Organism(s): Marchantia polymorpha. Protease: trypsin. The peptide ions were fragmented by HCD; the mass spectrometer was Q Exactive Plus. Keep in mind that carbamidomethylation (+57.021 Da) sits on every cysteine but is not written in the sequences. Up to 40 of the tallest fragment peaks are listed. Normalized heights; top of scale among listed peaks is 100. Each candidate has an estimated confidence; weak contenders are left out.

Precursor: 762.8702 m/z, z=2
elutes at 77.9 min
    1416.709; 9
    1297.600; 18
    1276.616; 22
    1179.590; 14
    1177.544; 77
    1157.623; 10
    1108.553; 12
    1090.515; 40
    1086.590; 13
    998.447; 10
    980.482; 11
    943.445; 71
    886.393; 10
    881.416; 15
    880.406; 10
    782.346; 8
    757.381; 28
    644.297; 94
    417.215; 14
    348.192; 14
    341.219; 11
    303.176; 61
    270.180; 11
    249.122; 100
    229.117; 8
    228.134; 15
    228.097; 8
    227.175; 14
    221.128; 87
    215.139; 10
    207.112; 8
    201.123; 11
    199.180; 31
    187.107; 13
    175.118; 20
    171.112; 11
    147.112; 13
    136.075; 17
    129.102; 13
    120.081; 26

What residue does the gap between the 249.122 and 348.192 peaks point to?
The gap comes to 99.070. The residue that fits is valine (V), residue mass 99.068.

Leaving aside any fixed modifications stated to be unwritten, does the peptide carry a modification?
No modification to report.

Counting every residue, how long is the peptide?
It has 13 residues.

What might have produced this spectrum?
TFVSFGEIPEDQR
Conf.: very strong, 99%
Alternatives: none found

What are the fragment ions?
m/z 175.118: y1
m/z 303.176: y2
m/z 644.297: y5
m/z 757.381: y6
m/z 943.445: y8
m/z 1090.515: y9
m/z 1177.544: y10
m/z 1276.616: y11
m/z 249.122: b2
m/z 348.192: b3
m/z 417.215: b4-H2O
m/z 221.128: a2
m/z 187.107: int(VS)
m/z 120.081: imm. F